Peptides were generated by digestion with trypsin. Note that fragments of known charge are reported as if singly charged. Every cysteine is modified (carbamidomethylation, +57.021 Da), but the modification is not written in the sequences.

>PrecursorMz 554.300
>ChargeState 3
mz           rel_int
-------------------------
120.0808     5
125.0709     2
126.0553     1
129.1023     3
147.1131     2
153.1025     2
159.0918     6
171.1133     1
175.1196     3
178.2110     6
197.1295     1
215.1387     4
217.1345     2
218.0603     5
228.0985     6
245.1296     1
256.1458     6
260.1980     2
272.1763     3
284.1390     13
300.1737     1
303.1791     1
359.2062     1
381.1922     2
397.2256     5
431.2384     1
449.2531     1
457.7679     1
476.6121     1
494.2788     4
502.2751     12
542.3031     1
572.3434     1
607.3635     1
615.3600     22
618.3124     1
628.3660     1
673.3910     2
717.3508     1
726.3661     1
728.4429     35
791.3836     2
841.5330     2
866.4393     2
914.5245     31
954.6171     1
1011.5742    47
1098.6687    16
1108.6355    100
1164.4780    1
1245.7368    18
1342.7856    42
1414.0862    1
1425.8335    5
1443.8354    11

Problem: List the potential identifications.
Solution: GCTPFGSILRPSQLK
Probability correct: 0.99

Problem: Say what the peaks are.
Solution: 120.0808 -> Imm-F; 129.1023 -> y1-18; 147.1131 -> y1; 218.0603 -> b2; 260.1980 -> y2; 572.3434 -> y5; 728.4429 -> y6; 841.5330 -> y7; 954.6171 -> y8; 1098.6687 -> y10; 1245.7368 -> y11; 1342.7856 -> y12; 1425.8335 -> y13-18; 1443.8354 -> y13

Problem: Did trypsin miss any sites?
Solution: None present.

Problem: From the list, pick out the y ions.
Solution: y1, y2, y5, y6, y7, y8, y10, y11, y12 and y13.

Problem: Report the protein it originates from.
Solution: Ran-binding protein 3 (LOC113495064, A0A7E5VMA4, Trichoplusia ni), residues 45 to 59.